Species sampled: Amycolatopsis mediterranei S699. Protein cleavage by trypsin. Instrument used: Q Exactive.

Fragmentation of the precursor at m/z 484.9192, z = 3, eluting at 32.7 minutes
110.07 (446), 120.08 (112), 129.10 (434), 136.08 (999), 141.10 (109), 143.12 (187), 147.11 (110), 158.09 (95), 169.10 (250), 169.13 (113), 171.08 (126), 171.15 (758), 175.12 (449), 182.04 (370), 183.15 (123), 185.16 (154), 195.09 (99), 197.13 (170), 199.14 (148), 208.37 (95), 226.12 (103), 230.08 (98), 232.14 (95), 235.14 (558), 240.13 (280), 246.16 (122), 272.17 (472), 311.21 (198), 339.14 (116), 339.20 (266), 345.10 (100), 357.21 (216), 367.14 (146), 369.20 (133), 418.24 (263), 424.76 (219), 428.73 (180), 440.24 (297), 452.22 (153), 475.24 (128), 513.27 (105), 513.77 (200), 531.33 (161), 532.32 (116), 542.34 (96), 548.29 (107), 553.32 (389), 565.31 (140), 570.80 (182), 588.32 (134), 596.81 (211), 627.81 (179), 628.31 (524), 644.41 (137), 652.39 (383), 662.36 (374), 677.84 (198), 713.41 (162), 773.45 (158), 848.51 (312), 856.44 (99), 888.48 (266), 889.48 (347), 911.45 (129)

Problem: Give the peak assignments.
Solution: 175.12 = y1 +R, 246.16 = y2 +A, 418.24 = y4 +TA, 531.33 = y5 +L, 644.41 = y6 +L, 773.45 = y7 +E, 888.48 = y8 +D, 513.27 = y9(2+) +H, 627.81 = y12(2+) +DGG, 199.14 = b2 +VV, 158.09 = y1-17, 171.15 = a2, 230.08 = int DGG, 357.21 = int LTAA, 367.14 = int DGGH, 110.07 = imm H

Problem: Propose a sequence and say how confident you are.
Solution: VVDGGHDELLTAAR
P(correct): 99%